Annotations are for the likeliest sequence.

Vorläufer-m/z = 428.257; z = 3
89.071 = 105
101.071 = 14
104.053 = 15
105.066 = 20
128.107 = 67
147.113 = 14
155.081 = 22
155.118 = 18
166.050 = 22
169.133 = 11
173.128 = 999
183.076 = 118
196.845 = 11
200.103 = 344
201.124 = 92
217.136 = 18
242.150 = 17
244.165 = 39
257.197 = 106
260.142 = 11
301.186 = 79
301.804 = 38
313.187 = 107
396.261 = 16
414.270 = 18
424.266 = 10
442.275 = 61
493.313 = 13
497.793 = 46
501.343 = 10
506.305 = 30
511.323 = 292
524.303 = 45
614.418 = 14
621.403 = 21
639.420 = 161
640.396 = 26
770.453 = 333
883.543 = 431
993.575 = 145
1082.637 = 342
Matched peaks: 147.113 y1 +K, 244.165 y2 +P, 301.186 y3 +G, 414.270 y4 +L, 511.323 y5 +P, 639.420 y6 +K, 770.453 y7 +M, 883.543 y8 +L, 442.275 y8 2+, 506.305 y9 2+ +Q, 1082.637 y10 +A, 201.124 b2 +SI, 396.261 y4-H2O, 497.793 y9-NH3 2+, 173.128 a2, 155.081 internal-GP, 200.103 internal-AQ, 242.150 internal-QL, 260.142 internal-MK, 313.187 internal-IAQ, 101.071 imm Q, 104.053 imm M
Peptide candidates:
#1 SIAQLMKPLGPK (99%)
Modifications: none
Molecular formula: C58H103N15O15S
Intensity explained: 81%
Backbone bonds with an ion: 10 of 11
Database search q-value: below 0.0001
Species: Sordaria macrospora

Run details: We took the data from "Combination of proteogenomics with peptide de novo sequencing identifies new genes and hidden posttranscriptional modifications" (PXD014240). The sample comes from Sordaria macrospora. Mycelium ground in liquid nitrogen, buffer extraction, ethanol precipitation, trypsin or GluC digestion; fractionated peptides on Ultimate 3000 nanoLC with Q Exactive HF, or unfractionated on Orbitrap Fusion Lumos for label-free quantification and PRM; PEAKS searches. The proteins underwent trypsin digestion.